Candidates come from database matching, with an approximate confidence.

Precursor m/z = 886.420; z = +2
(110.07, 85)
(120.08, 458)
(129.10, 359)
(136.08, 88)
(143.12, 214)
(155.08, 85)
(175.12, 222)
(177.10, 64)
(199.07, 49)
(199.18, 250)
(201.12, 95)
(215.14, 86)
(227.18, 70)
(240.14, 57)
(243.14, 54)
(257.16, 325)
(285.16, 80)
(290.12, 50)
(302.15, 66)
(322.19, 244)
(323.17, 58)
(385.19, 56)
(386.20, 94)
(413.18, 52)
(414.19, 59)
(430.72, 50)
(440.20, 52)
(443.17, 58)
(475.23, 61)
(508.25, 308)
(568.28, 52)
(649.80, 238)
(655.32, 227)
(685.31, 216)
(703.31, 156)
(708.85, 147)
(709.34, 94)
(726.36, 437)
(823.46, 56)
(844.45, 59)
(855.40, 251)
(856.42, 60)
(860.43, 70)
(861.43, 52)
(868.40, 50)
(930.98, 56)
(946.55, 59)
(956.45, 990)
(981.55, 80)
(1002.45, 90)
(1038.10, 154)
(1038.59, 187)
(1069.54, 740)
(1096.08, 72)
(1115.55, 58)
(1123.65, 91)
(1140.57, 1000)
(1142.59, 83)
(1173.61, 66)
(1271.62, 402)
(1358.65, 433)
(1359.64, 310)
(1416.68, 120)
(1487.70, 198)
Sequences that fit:
- GGGIESMAITEAFGEFR - 99%
Mods: none; Formula: C77H118N20O26S; Calculated monoisotopic mass: 1770.8247 Da; Matched intensity: 61%; Cleavages seen: 12 of 16; Protein match: Meiotic recombination protein DMC1/LIM15 homolog (DMC1, Q14565); Protein positions: 113-129; Order not fixed by the main ion series: G1-I4, G14-E15
Peak identities:
175.12  y1 +R
322.19  y2 +F
508.25  y4 +GE
655.32  y5 +F
726.36  y6 +A
855.40  y7 +E
956.45  y8 +T
1069.54  y9 +I
1140.57  y10 +A
1271.62  y11 +M
1358.65  y12 +S
1487.70  y13 +E
285.16  b4
414.19  b5 +E
703.31  b8 +SMA
709.34  y6-NH3
257.16  a4
215.14  internal-IT
243.14  internal-IE
290.12  internal-SMA
120.08  imm F

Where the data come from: The sample was taken from Homo sapiens. Precursors were fragmented using HCD.